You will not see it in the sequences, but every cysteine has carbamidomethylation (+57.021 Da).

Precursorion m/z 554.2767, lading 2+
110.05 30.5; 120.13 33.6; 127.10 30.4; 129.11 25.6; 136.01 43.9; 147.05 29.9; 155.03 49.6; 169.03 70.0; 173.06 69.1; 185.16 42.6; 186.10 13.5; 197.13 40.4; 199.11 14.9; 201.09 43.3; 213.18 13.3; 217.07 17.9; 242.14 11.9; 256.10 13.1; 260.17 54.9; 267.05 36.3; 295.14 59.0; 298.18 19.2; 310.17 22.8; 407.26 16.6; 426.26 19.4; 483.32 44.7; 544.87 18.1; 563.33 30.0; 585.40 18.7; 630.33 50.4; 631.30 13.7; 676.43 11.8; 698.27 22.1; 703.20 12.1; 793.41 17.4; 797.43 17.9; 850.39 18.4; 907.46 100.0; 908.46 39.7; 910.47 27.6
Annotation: 185.16 y(1)+ +R[+10.0083] | 298.18 y(2)+ +I | 426.26 y(3)+ +Q | 483.32 y(4)+ +G | 630.33 y(5)+ +F | 793.41 y(6)+ +Y | 850.39 y(7)+ +G | 907.46 y(8)+ +G | 201.09 b(2)+ +AE | 173.06 a(2)+ | 120.13 immonium F | 136.01 immonium Y | 631.30 y(5)+ M+1 | 908.46 y(8)+ M+1
Sequence: AEGGYFGQIR[+10.0083] (confident, 99%)
PTMs: a heavy SILAC label on R10
Elemental formula: C43[13C]6H72N10[15N]4O15
Calculated mass: 1106.5384 Da
Mass error: +0.4 ppm
Matched intensity: 44%
Bonds covered: 8 of 9
Protein match: THO complex subunit 2 (THOC2, Q8NI27)
Protein positions: 711-720
Taxon: Homo sapiens
Observed mass: 1106.539 Da
Residues whose order the peaks leave open: A1-E2

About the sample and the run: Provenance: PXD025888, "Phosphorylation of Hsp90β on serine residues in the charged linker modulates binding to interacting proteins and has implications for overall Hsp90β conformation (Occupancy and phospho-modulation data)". The sample was sourced from Homo sapiens. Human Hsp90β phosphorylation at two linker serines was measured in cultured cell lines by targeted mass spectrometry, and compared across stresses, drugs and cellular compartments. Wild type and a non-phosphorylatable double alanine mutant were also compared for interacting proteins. Which instrument? Orbitrap Fusion. Low-resolution MS/MS; allow 0.5 m/z on fragment masses.